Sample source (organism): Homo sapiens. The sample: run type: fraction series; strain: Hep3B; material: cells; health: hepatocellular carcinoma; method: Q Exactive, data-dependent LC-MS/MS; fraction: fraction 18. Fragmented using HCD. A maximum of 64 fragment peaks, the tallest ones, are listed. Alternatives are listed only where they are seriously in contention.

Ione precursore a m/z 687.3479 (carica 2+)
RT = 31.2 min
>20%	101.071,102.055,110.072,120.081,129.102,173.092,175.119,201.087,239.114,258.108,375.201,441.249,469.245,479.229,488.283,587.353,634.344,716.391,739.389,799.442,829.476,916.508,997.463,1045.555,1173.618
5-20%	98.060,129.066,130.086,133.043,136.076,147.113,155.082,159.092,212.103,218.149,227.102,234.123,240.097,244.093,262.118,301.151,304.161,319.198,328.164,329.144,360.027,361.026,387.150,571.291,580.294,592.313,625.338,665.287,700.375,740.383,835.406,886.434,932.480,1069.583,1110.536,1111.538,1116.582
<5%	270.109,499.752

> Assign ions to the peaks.
175.119	y1 +R
304.161	y2 +E
375.201	y3 +A
488.283	y4 +L
587.353	y5 +V
716.391	y6 +E
829.476	y7 +L
916.508	y8 +S
1045.555	y9 +E
1116.582	y10 +A
1173.618	y11 +G
201.087	b2 +AE
258.108	b3 +G
329.144	b4 +A
240.097	b3-18
173.092	a2
301.151	a4
101.071	internal GA-28
129.066	internal GA
387.150	internal EGAE
102.055	E immonium

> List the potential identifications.
AEGAESLEVLAER
Reliability: 0.99

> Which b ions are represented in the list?
b2, b3 and b4.